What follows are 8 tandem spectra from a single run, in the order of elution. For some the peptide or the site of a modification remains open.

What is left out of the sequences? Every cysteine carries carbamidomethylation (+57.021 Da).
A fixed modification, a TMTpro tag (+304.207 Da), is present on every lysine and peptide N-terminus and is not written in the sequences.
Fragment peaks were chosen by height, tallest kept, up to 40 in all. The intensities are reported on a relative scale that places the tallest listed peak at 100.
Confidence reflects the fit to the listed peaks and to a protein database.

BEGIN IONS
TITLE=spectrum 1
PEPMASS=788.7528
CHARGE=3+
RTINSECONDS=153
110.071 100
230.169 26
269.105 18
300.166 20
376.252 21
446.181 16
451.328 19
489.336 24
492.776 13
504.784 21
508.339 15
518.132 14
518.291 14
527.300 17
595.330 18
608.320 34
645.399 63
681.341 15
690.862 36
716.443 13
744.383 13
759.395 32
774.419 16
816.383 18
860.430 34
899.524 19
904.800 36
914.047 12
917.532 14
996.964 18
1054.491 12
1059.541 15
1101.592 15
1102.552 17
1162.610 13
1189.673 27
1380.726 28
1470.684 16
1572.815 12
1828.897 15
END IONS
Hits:
- ALLNNSHYYHMAHGK (confidence 99%)
Mods: only the fixed ones
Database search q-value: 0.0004
Species: Homo sapiens
Fragment assignments: y1 = 451.328, y2 = 508.339, y3 = 645.399, y4 = 716.443, y6^2+ = 492.776, b1 = 376.252, b2 = 489.336, b6 = 917.532, b9 = 1380.726, b9^2+ = 690.862, b10^2+ = 759.395, b12^2+ = 860.430, y11-NH3^2+ = 816.383, b6-H2O = 899.524, int HM = 269.105, imm H = 110.071

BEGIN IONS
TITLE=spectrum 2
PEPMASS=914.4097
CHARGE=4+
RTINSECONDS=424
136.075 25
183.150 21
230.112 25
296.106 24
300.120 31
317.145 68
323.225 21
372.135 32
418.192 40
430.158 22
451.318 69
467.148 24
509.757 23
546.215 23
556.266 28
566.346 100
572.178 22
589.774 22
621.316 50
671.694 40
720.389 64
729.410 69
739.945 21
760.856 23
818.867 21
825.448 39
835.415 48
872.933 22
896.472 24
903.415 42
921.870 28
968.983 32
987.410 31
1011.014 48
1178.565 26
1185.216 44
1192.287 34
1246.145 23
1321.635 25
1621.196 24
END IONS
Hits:
- GDSGVDTQNSEGNADEEDPLGPNCYYDK (confidence 90%)
Mods: only the fixed ones
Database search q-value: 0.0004
Species: Homo sapiens
Fragment assignments: y1 = 451.318, y2 = 566.346, y3 = 729.410, b4 = 621.316, b5 = 720.389, b6 = 835.415, b9 = 1178.565, int PNC = 372.135, int NADE = 430.158, imm Y = 136.075

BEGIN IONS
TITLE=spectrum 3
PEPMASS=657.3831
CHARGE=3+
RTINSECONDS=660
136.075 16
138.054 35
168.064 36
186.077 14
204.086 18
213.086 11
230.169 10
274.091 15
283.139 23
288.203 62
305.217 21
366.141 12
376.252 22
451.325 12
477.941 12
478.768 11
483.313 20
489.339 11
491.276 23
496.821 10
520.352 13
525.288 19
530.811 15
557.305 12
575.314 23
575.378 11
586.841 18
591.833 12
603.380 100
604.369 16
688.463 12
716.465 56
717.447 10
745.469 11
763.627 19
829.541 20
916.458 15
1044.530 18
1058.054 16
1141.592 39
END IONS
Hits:
- ALNLLPANTQINDIR (confidence 99%)
Mods: only the fixed ones
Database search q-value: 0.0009
Species: Homo sapiens
Fragment assignments: y2 = 288.203, y9 = 1044.530, y10 = 1141.592, b1 = 376.252, b2 = 489.339, b3 = 603.380, b4 = 716.465, b5 = 829.541, a3 = 575.378, a4 = 688.463, int PAN = 283.139, whole tag = 305.217

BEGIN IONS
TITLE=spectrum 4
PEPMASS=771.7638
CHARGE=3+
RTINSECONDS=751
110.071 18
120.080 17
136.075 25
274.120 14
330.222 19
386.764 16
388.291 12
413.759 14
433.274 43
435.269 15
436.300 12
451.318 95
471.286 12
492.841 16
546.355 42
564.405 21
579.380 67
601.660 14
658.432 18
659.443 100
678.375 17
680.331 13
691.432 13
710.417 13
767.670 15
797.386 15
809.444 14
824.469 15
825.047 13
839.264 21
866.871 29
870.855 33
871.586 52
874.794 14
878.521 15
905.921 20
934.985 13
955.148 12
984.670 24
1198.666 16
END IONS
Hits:
- QLILVLCSEENMQK (confidence 99%)
Mods: only the fixed ones
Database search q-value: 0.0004
Species: Homo sapiens
Fragment assignments: y1 = 451.318, y2 = 579.380, y3 = 710.417, y4 = 824.469, b1 = 433.274, b2 = 546.355, b3 = 659.443, b5 = 871.586, b6 = 984.670, int LC = 274.120

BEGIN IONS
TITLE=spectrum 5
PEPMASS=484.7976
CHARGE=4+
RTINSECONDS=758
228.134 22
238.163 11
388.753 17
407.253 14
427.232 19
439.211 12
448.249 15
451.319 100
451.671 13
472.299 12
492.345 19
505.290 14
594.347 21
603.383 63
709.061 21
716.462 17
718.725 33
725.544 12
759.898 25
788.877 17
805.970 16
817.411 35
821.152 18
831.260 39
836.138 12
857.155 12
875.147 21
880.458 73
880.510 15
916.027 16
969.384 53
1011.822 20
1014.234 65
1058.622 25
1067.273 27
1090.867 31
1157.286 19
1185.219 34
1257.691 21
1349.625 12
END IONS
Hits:
- LGQLNIDISNIK (confidence 90%)
Mods: only the fixed ones
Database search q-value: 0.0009
Species: Homo sapiens
Fragment assignments: y1 = 451.319, b3 = 603.383, b4 = 716.462, b7 = 1058.622

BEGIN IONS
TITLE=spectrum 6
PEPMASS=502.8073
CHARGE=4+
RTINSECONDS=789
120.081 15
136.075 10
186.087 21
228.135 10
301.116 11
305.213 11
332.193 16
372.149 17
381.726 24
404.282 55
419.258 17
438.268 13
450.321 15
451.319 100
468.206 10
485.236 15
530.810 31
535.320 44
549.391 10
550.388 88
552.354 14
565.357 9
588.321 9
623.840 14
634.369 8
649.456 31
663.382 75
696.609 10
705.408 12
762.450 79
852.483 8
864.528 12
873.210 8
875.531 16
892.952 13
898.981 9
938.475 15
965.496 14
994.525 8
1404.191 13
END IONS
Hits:
- VMQVLNADAIVVK (confidence 99%)
Mods: only the fixed ones
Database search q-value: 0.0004
Species: Homo sapiens
Fragment assignments: y1 = 451.319, y2 = 550.388, y3 = 649.456, b1 = 404.282, b2 = 535.320, b3 = 663.382, b4 = 762.450, b5 = 875.531, int NA = 186.087, int QV = 228.135, int NAD = 301.116, int NADA = 372.149, whole tag = 305.213

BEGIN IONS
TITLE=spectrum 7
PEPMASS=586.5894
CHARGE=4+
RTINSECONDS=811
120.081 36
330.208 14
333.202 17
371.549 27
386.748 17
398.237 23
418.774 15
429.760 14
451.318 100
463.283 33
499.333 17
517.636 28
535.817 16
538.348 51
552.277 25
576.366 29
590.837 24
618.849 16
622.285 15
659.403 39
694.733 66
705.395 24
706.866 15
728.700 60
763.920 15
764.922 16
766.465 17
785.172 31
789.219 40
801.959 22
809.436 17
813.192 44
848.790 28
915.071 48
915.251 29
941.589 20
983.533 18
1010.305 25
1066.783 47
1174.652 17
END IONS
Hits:
- ASLTLSGGPSALAFDLSK (confidence 90%)
Mods: only the fixed ones
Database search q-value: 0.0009
Species: Homo sapiens
Fragment assignments: y1 = 451.318, y2 = 538.348, y4 = 766.465, y11^2+ = 705.395, b2 = 463.283, b3 = 576.366, b4-H2O = 659.403, imm F = 120.081

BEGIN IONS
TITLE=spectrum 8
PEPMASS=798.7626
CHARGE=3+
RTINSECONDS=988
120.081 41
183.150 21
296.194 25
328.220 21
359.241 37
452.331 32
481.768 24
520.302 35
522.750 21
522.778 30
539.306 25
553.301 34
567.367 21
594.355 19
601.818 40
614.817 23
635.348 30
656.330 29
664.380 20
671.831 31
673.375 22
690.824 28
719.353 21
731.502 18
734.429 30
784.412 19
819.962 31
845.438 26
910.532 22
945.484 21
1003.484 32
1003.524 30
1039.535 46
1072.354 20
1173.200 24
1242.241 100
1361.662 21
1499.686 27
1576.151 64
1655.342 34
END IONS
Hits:
- NTVLCNVVEQFLQADLAR (confidence 60%)
- other (confidence 40%)
Fragment assignments: y3 = 359.241, y6 = 673.375, b2 = 520.302, y6-NH3 = 656.330, y9-NH3^2+ = 522.778, imm F = 120.081

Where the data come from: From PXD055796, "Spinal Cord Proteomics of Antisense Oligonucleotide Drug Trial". This sample is of Homo sapiens origin. Enzyme: trypsin. Peptides were fragmented with HCD and the spectra were recorded on Orbitrap Astral.